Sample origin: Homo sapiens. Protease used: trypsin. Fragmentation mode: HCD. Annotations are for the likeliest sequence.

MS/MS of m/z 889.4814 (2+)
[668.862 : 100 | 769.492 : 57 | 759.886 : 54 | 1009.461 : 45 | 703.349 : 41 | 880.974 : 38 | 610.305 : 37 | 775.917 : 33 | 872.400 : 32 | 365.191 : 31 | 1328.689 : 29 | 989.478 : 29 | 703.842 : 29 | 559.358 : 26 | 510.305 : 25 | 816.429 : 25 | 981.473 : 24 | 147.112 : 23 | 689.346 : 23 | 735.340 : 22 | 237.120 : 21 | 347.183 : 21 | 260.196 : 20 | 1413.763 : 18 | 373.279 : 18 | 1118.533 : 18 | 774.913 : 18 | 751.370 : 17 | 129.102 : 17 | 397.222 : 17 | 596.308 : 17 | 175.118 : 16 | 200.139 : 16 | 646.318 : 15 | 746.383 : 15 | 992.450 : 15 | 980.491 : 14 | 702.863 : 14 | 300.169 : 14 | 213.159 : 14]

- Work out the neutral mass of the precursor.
  Evaluating 2 × (m/z − 1.00728) gives 1776.948 Da.

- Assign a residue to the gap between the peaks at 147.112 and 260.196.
  The spacing of 113.084 matches leucine or isoleucine (L/I), whose residue mass is 113.084.

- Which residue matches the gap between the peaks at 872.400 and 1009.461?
  That is a gap of 137.061, so it matches histidine (H) (residue mass 137.059).

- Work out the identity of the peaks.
  y1 at 147.11, y2 at 260.20, y3 at 373.28, y4 at 559.36, y6 at 769.49, y11 at 1413.76, y12 2+ at 775.92, b3 at 365.19, b6 at 735.34, b7 at 872.40, b8 at 1009.46, b10 2+ at 610.31, b11 2+ at 703.35, b12 2+ at 759.89, b13 2+ at 816.43, y1-H2O at 129.10, b3-H2O at 347.18, b8-NH3 at 992.45, b12-NH3 2+ at 751.37, a2 at 200.14, a8 at 981.47, parent-NH3 2+ at 880.97, int. LW at 300.17, int. PLW at 397.22, int. PLWL at 510.31

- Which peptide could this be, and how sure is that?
  NLHNQQHHPLWLIK (prob. 0.99)

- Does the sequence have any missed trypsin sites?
  No missed cleavages.

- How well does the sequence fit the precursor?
  m/z (calc) = 889.4841; error = -3.0 ppm.